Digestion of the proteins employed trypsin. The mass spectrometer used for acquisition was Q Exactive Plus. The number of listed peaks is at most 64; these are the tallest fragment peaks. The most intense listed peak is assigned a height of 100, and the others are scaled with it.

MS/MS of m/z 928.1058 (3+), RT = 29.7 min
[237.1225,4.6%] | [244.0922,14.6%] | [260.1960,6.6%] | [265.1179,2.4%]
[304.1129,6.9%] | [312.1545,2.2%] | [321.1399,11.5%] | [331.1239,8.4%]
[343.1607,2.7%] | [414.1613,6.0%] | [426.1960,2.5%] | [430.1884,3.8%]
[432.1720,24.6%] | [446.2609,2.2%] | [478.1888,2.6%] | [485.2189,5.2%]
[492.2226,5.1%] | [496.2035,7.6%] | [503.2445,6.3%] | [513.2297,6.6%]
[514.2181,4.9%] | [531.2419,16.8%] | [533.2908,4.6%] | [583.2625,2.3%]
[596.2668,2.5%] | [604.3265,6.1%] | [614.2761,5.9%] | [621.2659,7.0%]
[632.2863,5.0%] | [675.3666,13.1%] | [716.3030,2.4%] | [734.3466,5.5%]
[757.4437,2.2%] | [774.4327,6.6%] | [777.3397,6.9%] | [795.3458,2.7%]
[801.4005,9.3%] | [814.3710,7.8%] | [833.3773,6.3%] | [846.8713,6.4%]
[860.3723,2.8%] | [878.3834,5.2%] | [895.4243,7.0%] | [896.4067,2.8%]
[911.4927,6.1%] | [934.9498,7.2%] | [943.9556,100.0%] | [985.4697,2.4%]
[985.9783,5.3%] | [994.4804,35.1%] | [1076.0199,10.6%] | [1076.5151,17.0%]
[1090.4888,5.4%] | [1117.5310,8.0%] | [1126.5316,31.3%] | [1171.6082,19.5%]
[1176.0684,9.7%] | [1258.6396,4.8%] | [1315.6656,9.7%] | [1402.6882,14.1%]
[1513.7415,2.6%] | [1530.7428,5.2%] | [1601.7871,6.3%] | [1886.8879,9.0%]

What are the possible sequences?
TSDQVTYTPGMAQSGSPYHVAASGEIK - 0.99

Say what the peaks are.
| m/z | ion |
|---|---|
| 237.1225 | int(TY-CO) |
| 244.0922 | int(DQ) |
| 260.1960 | y2 |
| 265.1179 | int(TY) |
| 304.1129 | b3 |
| 331.1239 | int(SDQ) |
| 343.1607 | int(DQV) |
| 414.1613 | b4-H2O |
| 432.1720 | b4 |
| 446.2609 | y4 |
| 485.2189 | int(PGMAQ) |
| 503.2445 | a5 |
| 513.2297 | b5-H2O |
| 514.2181 | b5-NH3 |
| 531.2419 | b5 |
| 533.2908 | y5 |
| 604.3265 | y6 |
| 614.2761 | b6-H2O |
| 632.2863 | b6 |
| 675.3666 | y7 |
| 774.4327 | y8 |
| 777.3397 | b7-H2O |
| 795.3458 | b7 |
| 801.4005 | y16²⁺ |
| 878.3834 | b8-H2O |
| 895.4243 | y18²⁺ |
| 896.4067 | b8 |
| 911.4927 | y9 |
| 934.9498 | y19-H2O²⁺ |
| 943.9556 | y19²⁺ |
| 985.4697 | y20-H2O²⁺ |
| 985.9783 | y20-H2O²⁺ iso1 |
| 994.4804 | y20²⁺ |
| 1076.0199 | y21²⁺ |
| 1076.5151 | y21²⁺ iso1 |
| 1117.5310 | y22-H2O²⁺ |
| 1126.5316 | y22²⁺ |
| 1171.6082 | y11 |
| 1176.0684 | y23²⁺ |
| 1258.6396 | y12 |
| 1315.6656 | y13 |
| 1402.6882 | y14 |
| 1513.7415 | y15-NH3 |
| 1530.7428 | y15 |
| 1601.7871 | y16 |
| 1886.8879 | y19 |